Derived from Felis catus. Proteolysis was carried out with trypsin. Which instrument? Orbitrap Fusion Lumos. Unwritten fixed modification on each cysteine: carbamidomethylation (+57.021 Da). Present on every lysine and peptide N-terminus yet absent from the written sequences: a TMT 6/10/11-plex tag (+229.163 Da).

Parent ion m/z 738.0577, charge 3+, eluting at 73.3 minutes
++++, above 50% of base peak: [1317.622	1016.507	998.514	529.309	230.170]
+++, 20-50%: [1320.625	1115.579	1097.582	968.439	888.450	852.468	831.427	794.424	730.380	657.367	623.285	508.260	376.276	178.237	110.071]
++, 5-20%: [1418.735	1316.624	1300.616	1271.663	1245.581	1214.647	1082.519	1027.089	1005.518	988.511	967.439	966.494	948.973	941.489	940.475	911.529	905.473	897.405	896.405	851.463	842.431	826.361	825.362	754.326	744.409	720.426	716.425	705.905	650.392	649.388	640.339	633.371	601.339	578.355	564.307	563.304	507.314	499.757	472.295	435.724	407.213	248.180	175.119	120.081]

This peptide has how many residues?
18 residues in total.

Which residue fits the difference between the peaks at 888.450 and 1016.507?
Gap: 128.057 | Match: glutamine (Q) | Residue mass: 128.059

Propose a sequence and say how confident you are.
LEEETGQVVGFHQPGSIR (99%)

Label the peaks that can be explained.
998.514 = y9, 529.309 = y5, 1016.507 = b7, 230.170 = whole tag, 1097.582 = y10, 794.424 = y7, 730.380 = b4, 888.450 = b6, 657.367 = y6, 1115.579 = b8, 831.427 = b5, 110.071 = imm. H, 988.511 = a7, 1271.663 = b10, 175.119 = y1, 120.081 = imm. F, 601.339 = b3, 842.431 = b13 2+, 1214.647 = b9, 941.489 = y8, 1418.735 = b11, 499.757 = y9 2+, 472.295 = b2, 640.339 = y6-NH3

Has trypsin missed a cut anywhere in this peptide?
There are none.

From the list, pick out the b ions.
b2, b3, b4, b5, b6, b7, b8, b9, b10, b11 and b13.

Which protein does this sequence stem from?
Dimethylglycine dehydrogenase (DMGDH, A0ABI7YBQ1), residues 117 to 134.